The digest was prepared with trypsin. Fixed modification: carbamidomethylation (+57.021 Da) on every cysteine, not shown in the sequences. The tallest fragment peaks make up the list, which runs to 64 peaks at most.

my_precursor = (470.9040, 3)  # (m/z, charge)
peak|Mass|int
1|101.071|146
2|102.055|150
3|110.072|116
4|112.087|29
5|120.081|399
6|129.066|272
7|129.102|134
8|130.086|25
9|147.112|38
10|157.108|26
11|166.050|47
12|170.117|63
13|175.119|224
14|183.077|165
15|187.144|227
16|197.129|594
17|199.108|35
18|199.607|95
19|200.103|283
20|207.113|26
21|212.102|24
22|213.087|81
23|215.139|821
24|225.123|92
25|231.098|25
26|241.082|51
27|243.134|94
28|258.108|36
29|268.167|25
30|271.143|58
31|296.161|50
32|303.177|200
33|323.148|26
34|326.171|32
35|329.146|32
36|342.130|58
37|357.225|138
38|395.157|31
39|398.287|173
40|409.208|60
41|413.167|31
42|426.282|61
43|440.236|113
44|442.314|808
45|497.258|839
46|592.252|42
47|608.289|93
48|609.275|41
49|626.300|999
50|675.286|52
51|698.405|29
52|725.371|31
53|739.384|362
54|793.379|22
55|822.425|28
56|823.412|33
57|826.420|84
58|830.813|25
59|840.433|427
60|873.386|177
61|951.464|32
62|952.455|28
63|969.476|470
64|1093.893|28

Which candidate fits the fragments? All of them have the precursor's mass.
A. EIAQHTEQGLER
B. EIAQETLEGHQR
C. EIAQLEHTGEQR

Candidate B.

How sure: secure, 99%
Labelled peaks: 101.071 = immonium Q, 102.055 = a1, 110.072 = immonium H, 112.087 = immonium R-NH3, 157.108 = y1-H2O, 175.119 = y1, 200.103 = internal AQ, 213.087 = internal ET-H2O, 215.139 = a2, 225.123 = b2-H2O, 231.098 = internal ET, 243.134 = b2, 258.108 = internal QE, 296.161 = b3-H2O, 303.177 = y2, 323.148 = internal GHQ, 329.146 = internal AQE, 440.236 = y3, 497.258 = y4, 608.289 = y5-H2O, 609.275 = y5-NH3, 626.300 = y5, 739.384 = y6, 822.425 = y7-H2O, 823.412 = y7-NH3, 840.433 = y7, 951.464 = y8-H2O, 952.455 = y8-NH3, 969.476 = y8